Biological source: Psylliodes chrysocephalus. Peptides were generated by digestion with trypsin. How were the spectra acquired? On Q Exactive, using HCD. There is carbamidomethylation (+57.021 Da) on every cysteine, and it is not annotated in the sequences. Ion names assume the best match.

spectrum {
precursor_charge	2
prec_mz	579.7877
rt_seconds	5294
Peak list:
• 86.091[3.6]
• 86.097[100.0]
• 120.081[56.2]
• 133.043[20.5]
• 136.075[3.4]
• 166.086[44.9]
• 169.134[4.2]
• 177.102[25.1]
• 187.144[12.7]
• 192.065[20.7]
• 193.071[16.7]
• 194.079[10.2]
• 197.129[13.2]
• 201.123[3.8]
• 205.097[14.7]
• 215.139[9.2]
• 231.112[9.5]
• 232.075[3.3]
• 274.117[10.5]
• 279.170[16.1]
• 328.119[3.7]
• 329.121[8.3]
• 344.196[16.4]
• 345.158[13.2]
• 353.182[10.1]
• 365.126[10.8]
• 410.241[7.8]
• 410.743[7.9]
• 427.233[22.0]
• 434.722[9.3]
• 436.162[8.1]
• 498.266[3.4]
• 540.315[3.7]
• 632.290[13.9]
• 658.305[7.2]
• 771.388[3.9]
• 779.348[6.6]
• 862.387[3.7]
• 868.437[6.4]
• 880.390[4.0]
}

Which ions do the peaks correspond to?
166.086 y1 +F
279.170 y2 +I
205.097 b2 +GF
365.126 b3 +C
436.162 b4 +A
632.290 b6 +PV
779.348 b7 +F
880.390 b8 +T
862.387 b8-H2O
177.102 a2
169.134 internal-PV-CO
187.144 internal-TI-CO
197.129 internal-PV
215.139 internal-TI
232.075 internal-CA
344.196 internal-PVF
86.097 Imm-L/I
120.081 Imm-F
133.043 Imm-C(cam)

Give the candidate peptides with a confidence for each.
#1 GFCAPVFTIF, near certain, 99%

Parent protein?
N-acetylneuraminate lyase (PSYICH_LOCUS182, A0A9P0CFJ9), residues 8 to 17.

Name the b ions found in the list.
b2, b3, b4, b6, b7 and b8.

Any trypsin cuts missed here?
Missed cleavages: none.